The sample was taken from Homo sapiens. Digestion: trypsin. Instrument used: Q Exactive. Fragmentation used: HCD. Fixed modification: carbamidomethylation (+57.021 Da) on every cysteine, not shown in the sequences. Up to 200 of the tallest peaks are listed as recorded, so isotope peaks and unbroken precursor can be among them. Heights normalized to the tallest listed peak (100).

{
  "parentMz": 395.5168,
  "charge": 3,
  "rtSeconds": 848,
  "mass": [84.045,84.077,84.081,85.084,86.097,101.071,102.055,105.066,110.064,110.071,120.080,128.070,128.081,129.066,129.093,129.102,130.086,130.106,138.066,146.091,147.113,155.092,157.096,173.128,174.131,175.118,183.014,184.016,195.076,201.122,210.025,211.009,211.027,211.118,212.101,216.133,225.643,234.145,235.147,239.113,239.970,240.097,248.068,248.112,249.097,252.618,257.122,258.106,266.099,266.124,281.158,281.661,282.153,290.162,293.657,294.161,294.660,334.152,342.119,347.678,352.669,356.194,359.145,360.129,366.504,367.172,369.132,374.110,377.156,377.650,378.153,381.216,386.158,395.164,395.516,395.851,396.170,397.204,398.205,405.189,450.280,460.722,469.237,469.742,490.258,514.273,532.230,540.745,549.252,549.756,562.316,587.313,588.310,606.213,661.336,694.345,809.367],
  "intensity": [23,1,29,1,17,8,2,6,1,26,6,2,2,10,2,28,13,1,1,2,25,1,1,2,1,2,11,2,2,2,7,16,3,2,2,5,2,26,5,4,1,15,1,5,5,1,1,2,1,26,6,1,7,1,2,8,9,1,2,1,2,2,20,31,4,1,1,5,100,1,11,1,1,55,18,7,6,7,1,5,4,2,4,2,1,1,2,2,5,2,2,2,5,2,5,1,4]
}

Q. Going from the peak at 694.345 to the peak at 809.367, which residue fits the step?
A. Subtraction gives 115.022, which matches the residue mass of aspartate (D) (115.027).

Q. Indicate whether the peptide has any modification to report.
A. The answer is no.

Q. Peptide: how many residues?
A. Its length is 9 residues.

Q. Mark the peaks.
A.
147.11  y1
450.28  y3
225.64  y3++
290.16  y4++
694.35  y5
347.68  y5++
809.37  y6
405.19  y6++
469.24  y7++
549.25  y8++
366.50  y8+++
248.07  b2
606.21  b5
129.10  y1-H2O
130.09  y1-NH3
281.16  y4-H2O++
460.72  y7-NH3++
540.75  y8-NH3++
395.52  parent+++
84.05  imm. E-H2O
84.08  imm. K-NH3
102.06  imm. E
120.08  imm. F
85.08  imm. K-NH3 iso1
130.11  y1-H2O iso1
281.66  y4-H2O++ iso1
395.85  parent+++ iso1
469.74  y7++ iso1
549.76  y8++ iso1

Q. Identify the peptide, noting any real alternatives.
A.
* SCKDDEFRK - secure, 99%